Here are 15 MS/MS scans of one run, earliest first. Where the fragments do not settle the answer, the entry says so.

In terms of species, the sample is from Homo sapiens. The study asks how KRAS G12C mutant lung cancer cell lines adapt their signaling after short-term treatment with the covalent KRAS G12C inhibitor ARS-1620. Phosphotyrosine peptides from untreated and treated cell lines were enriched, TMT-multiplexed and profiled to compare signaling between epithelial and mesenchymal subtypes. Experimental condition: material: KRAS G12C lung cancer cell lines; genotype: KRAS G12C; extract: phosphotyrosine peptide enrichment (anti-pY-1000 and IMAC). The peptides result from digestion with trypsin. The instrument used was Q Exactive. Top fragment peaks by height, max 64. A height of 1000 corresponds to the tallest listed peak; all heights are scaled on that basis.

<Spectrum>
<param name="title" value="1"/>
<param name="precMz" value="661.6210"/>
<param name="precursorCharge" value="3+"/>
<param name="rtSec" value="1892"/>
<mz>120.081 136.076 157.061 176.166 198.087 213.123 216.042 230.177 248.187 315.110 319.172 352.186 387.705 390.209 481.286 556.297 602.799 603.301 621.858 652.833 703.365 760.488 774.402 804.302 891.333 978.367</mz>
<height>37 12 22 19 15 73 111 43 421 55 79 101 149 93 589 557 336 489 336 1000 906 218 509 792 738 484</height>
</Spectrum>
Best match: [TMT6plex]-NPDFAGSSSSGNY[Phospho]AGSR [very strong]
Marked peaks: 319.172 [y3 +GSR], 390.209 [y4 +A], 804.302 [y7 +GNY[Phospho]], 891.333 [y8 +S], 978.367 [y9 +S], 556.297 [b3 +[TMT6plex]-NPD], 703.365 [b4 +F], 774.402 [b5 +A], 120.081 [Imm-F], 136.076 [Imm-Y], 216.042 [Imm-Y(ph)]

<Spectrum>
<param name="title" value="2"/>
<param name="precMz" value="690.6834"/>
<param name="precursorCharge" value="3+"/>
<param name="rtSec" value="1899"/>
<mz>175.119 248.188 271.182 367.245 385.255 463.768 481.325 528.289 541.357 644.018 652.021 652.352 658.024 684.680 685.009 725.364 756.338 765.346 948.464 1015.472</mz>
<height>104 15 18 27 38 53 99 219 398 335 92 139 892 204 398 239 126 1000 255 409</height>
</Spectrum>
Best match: [TMT6plex]-ISY[Phospho]VQDENRDPIRR [strong]
Marked peaks: 175.119 [y1 +R], 541.357 [y4 +PIR], 271.182 [y4++], 463.768 [y7++ +NRD], 528.289 [y8++ +E], 1015.472 [b6], 765.346 [b10++], 948.464 [b13++ +PIR], 756.338 [b10-H2O++], 658.024 [prec-H3PO4+++], 684.680 [prec-H2O+++], 685.009 [prec-NH3+++], 367.245 [int PIR]

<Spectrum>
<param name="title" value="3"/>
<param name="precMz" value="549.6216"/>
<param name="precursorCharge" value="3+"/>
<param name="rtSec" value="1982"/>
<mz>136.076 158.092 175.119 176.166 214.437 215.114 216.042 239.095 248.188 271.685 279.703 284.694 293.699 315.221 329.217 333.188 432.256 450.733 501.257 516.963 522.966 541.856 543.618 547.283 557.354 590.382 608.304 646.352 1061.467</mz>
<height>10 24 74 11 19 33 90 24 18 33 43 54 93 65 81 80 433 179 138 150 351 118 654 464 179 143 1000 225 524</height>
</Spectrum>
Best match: [TMT6plex]-RVTAY[Phospho]TVDVTGR [very strong]
Marked peaks: 175.119 [y1 +R], 333.188 [y3 +TG], 432.256 [y4 +V], 547.283 [y5 +D], 646.352 [y6 +V], 1061.467 [y9 +AY[Phospho]T], 293.699 [b3++ +[TMT6plex]-RVT], 329.217 [b4++ +A], 450.733 [b5++ +Y[Phospho]], 501.257 [b6++ +T], 608.304 [b8++ +VD], 158.092 [y1-NH3], 215.114 [y2-NH3], 284.694 [b3-H2O++], 516.963 [prec-H3PO4+++], 543.618 [prec-H2O+++], 136.076 [Imm-Y], 216.042 [Imm-Y(ph)]

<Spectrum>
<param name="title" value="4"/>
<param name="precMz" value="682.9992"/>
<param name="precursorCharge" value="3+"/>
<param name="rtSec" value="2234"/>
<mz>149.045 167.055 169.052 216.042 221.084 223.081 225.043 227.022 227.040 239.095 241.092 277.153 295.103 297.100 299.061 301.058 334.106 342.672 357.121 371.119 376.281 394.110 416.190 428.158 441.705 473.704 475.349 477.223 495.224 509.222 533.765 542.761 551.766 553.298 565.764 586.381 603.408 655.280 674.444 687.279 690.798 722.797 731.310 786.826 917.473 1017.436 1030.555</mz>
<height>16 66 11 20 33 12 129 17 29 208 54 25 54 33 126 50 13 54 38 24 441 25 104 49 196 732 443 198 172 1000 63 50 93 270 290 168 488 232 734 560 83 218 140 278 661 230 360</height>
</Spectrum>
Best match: [TMT6plex]-EGHMM[Oxidation]DALY[Phospho]AQVK[TMT6plex] [strong] / [TMT6plex]-EGHM[Oxidation]MDALY[Phospho]AQVK[TMT6plex] [very weak]
The peaks do not settle the modification site.
Marked peaks (top candidate): 376.281 [y1 +K[TMT6plex]], 475.349 [y2 +V], 603.408 [y3 +Q], 674.444 [y4 +A], 917.473 [y5 +Y[Phospho]], 1030.555 [y6 +L], 553.298 [b3 +[TMT6plex]-EGH], 277.153 [b3++], 342.672 [b4++ +M], 416.190 [b5++ +M[Oxidation]], 473.704 [b6++ +D], 1017.436 [b7 +A], 509.222 [b7++], 565.764 [b8++ +L], 687.279 [b9++ +Y[Phospho]], 722.797 [b10++ +A], 786.826 [b11++ +Q], 586.381 [y3-NH3], 334.106 [int M[Oxidation]DA], 357.121 [int LY[Phospho]], 394.110 [int MM[Oxidation]D], 428.158 [int ALY[Phospho]], 216.042 [Imm-Y(ph)]

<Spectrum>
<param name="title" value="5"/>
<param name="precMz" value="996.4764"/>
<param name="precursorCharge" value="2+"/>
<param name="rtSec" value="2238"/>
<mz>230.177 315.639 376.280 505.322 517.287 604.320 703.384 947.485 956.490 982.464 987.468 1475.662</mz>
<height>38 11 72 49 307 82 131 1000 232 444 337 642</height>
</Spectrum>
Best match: [TMT6plex]-TADSVFC[Carbamidomethyl]PHY[Phospho]EK[TMT6plex] [very strong]
Marked peaks: 376.280 [y1 +K[TMT6plex]], 505.322 [y2 +E], 982.464 [y5 +PHY[Phospho]], 1475.662 [y9], 517.287 [b3 +[TMT6plex]-TAD], 604.320 [b4 +S], 703.384 [b5 +V], 947.485 [prec-H3PO4++], 987.468 [prec-H2O++]

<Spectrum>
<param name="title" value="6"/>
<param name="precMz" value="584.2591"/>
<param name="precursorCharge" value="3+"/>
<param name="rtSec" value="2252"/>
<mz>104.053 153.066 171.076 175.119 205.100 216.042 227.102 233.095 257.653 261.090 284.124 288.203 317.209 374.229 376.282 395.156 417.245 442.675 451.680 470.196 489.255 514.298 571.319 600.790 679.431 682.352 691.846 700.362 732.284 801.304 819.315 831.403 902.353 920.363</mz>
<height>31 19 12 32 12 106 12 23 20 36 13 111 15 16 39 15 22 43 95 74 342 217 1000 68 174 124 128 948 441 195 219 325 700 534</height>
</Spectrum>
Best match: [TMT6plex]-SGDY[Phospho]STMEGPELR [very strong]
Marked peaks: 175.119 [y1 +R], 288.203 [y2 +L], 417.245 [y3 +E], 514.298 [y4 +P], 257.653 [y4++], 571.319 [y5 +G], 700.362 [y6 +E], 831.403 [y7 +M], 489.255 [b3 +[TMT6plex]-SGD], 732.284 [b4 +Y[Phospho]], 819.315 [b5 +S], 920.363 [b6 +T], 682.352 [y6-H2O], 801.304 [b5-H2O], 902.353 [b6-H2O], 205.100 [int TM-CO], 227.102 [int PE], 233.095 [int TM], 261.090 [int ME], 284.124 [int EGP], 104.053 [Imm-M], 216.042 [Imm-Y(ph)]

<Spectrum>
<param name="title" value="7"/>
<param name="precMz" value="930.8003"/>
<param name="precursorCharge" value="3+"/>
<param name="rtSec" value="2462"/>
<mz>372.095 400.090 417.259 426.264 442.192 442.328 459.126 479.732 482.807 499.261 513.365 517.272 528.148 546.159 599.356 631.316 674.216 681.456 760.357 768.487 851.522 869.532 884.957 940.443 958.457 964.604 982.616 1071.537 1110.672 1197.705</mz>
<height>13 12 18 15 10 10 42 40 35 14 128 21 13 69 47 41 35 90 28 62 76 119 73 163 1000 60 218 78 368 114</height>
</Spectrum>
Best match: [TMT6plex]-VLAPASTLQSSY[Phospho]QIPTENSM[Oxidation]TAR [weak] / [TMT6plex]-VLAPASTLQSSYQIPTENS[Phospho]M[Oxidation]TAR [very weak] / [TMT6plex]-VLAPASTLQSSYQIPTENSM[Oxidation]T[Phospho]AR [very weak] / [TMT6plex]-VLAPASTLQSSYQIPT[Phospho]ENSM[Oxidation]TAR [very weak]
The peaks do not settle the modification site.
Marked peaks (top candidate): 442.328 [b2 +[TMT6plex]-VL], 513.365 [b3 +A], 681.456 [b5 +PA], 768.487 [b6 +S], 869.532 [b7 +T], 982.616 [b8 +L], 1110.672 [b9 +Q], 1197.705 [b10 +S], 517.272 [y5-CH4SO], 631.316 [y6-CH4SO], 760.357 [y7-CH4SO], 851.522 [b7-H2O], 964.604 [b8-H2O], 372.095 [int Y[Phospho]Q], 442.192 [int PTEN], 459.126 [int SY[Phospho]Q], 546.159 [int QSSY[Phospho]]

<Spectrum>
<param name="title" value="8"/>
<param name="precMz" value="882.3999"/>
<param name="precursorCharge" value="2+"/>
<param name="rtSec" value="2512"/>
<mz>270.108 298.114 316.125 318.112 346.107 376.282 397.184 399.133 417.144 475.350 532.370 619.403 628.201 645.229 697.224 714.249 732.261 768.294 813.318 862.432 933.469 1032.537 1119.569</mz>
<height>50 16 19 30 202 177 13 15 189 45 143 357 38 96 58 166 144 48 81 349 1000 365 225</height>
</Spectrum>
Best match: [Acetyl]-GDMANNSVAY[Phospho]SGVK[TMT6plex] [very strong]
Marked peaks: 376.282 [y1 +K[TMT6plex]], 475.350 [y2 +V], 532.370 [y3 +G], 619.403 [y4 +S], 862.432 [y5 +Y[Phospho]], 933.469 [y6 +A], 1032.537 [y7 +V], 1119.569 [y8 +S], 346.107 [b3 +[Acetyl]-GDM], 417.144 [b4 +A], 645.229 [b6 +NN], 732.261 [b7 +S], 399.133 [b4-H2O], 628.201 [b6-NH3], 714.249 [b7-H2O], 813.318 [b8-H2O], 318.112 [a3], 298.114 [int NNS-H2O], 316.125 [int NNS]

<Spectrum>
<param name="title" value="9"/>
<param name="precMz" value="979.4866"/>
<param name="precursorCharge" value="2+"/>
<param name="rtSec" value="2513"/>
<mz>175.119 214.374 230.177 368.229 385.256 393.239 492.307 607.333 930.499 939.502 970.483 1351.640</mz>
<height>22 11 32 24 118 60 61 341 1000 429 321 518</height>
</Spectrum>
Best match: [TMT6plex]-YVDSEGHLY[Phospho]TVPIR [strong]
Marked peaks: 175.119 [y1 +R], 385.256 [y3 +PI], 1351.640 [y11], 393.239 [b1 +[TMT6plex]-Y], 492.307 [b2 +V], 607.333 [b3 +D], 368.229 [y3-NH3], 930.499 [prec-H3PO4++], 970.483 [prec-H2O++]

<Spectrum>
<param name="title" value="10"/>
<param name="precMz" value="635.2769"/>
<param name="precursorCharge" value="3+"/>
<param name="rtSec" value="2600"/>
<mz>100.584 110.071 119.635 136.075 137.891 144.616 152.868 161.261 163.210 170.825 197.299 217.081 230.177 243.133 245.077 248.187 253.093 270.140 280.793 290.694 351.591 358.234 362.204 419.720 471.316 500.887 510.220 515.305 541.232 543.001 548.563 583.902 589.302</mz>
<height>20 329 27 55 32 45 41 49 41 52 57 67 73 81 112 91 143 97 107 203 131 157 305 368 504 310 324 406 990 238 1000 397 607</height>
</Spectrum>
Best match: [TMT6plex]-QLHDDY[Phospho]FYHDEL [moderate] / [TMT6plex]-QLHDDYFY[Phospho]HDEL [very weak]
The peaks do not settle the modification site.
Marked peaks (top candidate): 358.234 [b1 +[TMT6plex]-Q], 471.316 [b2 +L], 362.204 [b4++ +HD], 419.720 [b5++ +D], 541.232 [b6++ +Y[Phospho]], 243.133 [y2-H2O], 110.071 [Imm-H], 136.075 [Imm-Y]

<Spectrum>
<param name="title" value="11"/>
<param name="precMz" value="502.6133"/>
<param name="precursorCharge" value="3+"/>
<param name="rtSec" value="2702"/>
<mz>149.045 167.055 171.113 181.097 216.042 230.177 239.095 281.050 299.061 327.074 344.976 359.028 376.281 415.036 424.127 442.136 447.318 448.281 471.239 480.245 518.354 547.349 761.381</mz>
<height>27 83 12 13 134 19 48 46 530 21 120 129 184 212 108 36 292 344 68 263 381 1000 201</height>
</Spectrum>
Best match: [TMT6plex]-FAVPTY[Phospho]AAK[TMT6plex] [strong]
Marked peaks: 376.281 [y1 +K[TMT6plex]], 447.318 [y2 +A], 518.354 [y3 +A], 761.381 [y4 +Y[Phospho]], 480.245 [y6++ +PT], 448.281 [b2 +[TMT6plex]-FA], 547.349 [b3 +V], 471.239 [y6-H2O++], 171.113 [int AV], 216.042 [Imm-Y(ph)]

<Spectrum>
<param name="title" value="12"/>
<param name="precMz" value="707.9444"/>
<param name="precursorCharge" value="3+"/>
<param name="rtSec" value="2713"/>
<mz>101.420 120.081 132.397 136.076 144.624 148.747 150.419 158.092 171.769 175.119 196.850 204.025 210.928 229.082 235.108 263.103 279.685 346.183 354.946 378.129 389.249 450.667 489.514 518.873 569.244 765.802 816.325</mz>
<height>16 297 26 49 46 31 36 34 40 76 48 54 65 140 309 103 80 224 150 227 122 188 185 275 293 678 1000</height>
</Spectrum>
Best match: [Acetyl]-ADFDTYDDRAY[Phospho]SSFGGGR [strong] / [Acetyl]-ADFDTY[Phospho]DDRAYSSFGGGR [very weak]
The peaks do not settle the modification site.
Marked peaks (top candidate): 175.119 [y1 +R], 346.183 [y4 +GGG], 569.244 [y10++], 765.802 [y13++ +YDD], 816.325 [y14++ +T], 229.082 [b2 +[Acetyl]-AD], 158.092 [y1-NH3], 235.108 [int SF], 263.103 [int DF], 378.129 [int DFD], 120.081 [Imm-F], 136.076 [Imm-Y]

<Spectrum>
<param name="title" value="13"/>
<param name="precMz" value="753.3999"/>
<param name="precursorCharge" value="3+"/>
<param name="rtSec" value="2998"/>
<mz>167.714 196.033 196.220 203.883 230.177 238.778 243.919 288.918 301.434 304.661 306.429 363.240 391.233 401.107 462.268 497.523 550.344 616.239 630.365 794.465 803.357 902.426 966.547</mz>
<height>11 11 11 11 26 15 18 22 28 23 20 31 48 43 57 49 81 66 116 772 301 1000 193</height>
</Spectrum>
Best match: [TMT6plex]-VSSGY[Phospho]VPPPVATPFSSK[TMT6plex] [strong]
Marked peaks: 550.344 [y3 +SSK[TMT6plex]], 794.465 [y5 +PF], 966.547 [y7 +AT], 630.365 [y10++ +PPV], 803.357 [b5], 902.426 [b6 +V], 391.233 [int VPPP]

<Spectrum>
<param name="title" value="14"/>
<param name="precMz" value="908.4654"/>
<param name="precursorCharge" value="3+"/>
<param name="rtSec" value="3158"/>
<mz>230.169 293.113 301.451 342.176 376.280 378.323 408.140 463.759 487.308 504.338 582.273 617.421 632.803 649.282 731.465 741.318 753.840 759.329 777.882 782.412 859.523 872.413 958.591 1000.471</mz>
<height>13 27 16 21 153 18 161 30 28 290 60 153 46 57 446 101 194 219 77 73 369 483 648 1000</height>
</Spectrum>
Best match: [TMT6plex]-Y[Phospho]AGSALQYEDVSTAVQNLQK[TMT6plex] [strong]
Marked peaks: 376.280 [y1 +K[TMT6plex]], 504.338 [y2 +Q], 617.421 [y3 +L], 731.465 [y4 +N], 859.523 [y5 +Q], 958.591 [y6 +V], 759.329 [b5], 872.413 [b6 +L], 1000.471 [b7 +Q], 487.308 [y2-NH3], 741.318 [b5-H2O], 293.113 [int YE], 342.176 [int VQN], 408.140 [int YED], 230.169 [tag ion]

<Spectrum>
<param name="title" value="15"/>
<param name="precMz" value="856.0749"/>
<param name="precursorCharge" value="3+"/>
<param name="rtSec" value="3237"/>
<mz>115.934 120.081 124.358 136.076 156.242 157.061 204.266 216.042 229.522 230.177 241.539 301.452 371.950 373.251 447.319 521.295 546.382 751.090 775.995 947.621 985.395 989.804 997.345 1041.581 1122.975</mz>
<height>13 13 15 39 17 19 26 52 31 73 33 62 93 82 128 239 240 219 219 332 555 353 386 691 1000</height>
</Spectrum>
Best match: [TMT6plex]-AC[Carbamidomethyl]S[Phospho]VEELY[Phospho]AIPPDADVAK[TMT6plex] [weak]
Marked peaks: 447.319 [y2 +AK[TMT6plex]], 546.382 [y3 +V], 1041.581 [y8], 521.295 [y8++], 985.395 [b6], 136.076 [Imm-Y], 216.042 [Imm-Y(ph)]